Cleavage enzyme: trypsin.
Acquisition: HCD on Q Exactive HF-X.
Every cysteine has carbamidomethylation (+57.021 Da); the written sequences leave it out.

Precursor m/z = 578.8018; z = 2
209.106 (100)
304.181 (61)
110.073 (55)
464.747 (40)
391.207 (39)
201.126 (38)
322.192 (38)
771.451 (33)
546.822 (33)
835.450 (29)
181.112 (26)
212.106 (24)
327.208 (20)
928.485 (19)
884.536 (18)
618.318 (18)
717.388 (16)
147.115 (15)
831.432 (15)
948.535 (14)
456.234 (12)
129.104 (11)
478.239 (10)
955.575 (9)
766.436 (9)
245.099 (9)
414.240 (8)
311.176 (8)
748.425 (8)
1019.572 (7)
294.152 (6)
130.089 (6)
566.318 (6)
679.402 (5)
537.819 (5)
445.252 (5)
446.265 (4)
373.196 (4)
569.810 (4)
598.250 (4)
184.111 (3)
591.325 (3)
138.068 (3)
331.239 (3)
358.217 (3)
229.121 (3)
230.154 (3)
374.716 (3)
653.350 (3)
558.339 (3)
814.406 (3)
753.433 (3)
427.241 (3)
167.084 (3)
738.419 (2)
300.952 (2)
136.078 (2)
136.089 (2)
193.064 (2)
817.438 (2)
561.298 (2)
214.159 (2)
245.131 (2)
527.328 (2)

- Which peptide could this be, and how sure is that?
  DIPNVGDDALK
Estimated probability: 0.99

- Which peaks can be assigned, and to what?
  y1-H2O (129.10); y1-NH3 (130.09); y1 (147.12); a2 (201.13); b2 (229.12); int. PNV (311.18); y3 (331.24); y4 (446.27); y9-NH3 2+ (456.23); y9 2+ (464.75); y5 (561.30); y6 (618.32); y7 (717.39); y8-NH3 (814.41); y8 (831.43); y9 (928.49)
Looks chimeric with: HALPFLSPM[Oxidation]K (2+, m/z 578.82): b2 (209.11); y2 (294.15); b3 (322.19); y3 (391.21); y4 (478.24); b5 (566.32); y5 (591.33); b6 (679.40); b7 (766.44); y7 (835.45); y8 (948.54); y9 (1019.57)